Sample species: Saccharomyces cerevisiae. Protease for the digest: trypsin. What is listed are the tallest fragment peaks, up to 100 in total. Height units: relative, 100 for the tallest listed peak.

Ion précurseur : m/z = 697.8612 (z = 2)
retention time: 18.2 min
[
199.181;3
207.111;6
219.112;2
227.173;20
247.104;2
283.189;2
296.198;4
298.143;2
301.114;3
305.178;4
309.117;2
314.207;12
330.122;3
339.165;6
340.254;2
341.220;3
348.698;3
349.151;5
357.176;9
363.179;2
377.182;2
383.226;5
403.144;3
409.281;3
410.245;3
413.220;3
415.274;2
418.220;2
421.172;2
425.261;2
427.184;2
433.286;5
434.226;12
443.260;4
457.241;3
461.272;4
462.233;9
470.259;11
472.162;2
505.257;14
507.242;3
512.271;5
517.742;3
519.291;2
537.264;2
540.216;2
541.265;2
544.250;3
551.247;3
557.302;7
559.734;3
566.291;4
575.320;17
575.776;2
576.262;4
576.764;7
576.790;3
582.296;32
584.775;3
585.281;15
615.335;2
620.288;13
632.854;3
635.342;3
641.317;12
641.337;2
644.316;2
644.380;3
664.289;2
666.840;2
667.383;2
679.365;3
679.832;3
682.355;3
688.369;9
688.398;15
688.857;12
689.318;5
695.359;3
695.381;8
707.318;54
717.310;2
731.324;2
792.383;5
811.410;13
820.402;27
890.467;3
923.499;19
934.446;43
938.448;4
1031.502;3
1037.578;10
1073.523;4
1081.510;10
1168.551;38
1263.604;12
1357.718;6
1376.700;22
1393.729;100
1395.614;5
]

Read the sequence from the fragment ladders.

The 2+ precursor ion, m/z 697.8612, has neutral mass 1393.708 Da.

y ions: C-terminus first, starting mass water plus a proton (19.018):
y? 305.178: +286.160 = a gap of unknown composition
y? 434.226: +129.048 = E
y? 505.257: +71.031 = A
y? 620.288: +115.031 = D
y? 707.318: +87.030 = S
y? 820.402: +113.084 = L/I
y? 934.446: +114.044 = N
y? 1081.510: +147.064 = F
y? 1168.551: +87.041 = S
The whole peptide (MH+) lies 226.16 above the last y ion, matching tentatively L/I + L/I

The b series goes from the N-terminus, and its starting value is a proton (1.007):
b2 227.173: +226.166 = tentatively L/I + L/I
b3 314.207: +87.034 = S
b4 461.272: +147.065 = F
b5 575.320: +114.048 = N
b6 688.398: +113.078 = L/I
b8 890.467: +202.069 = possibly A + M, or D + S (order not shown)

These singly charged ions give only part of the sequence: <226.166>SFNLSDAE<286.160>. Read L as L or I.

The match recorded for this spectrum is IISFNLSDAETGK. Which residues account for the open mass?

226.166 Da is II, whose residues add up to 226.168.
286.160 Da is TGK, whose residues add up to 286.164.
Whole peptide: calculated 1393.709 Da, measured 1393.708.

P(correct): 99%
What each peak is: y7 at 707.318, y9 at 934.446, y11 at 1168.551, y8 at 820.402, b2 at 227.173, b5 at 575.320, b6 at 688.398, y5 at 505.257, y6 at 620.288, y12(2+) at 641.317, parent-18(2+) at 688.857, b3 at 314.207, y12-18 at 1263.604, y4 at 434.226, y10 at 1081.510, int ISFN at 462.233, b5-18 at 557.302, y7-18 at 689.318, int SFN at 349.151, y3 at 305.178, y11-17(2+) at 576.262, b4-18 at 443.260, b3-18 at 296.198, b4 at 461.272, b10-17 at 1073.523, int SDAE at 403.144, a2 at 199.181, b8 at 890.467, y11(2+) at 584.775, y10(2+) at 541.265, y11-18(2+) at 575.776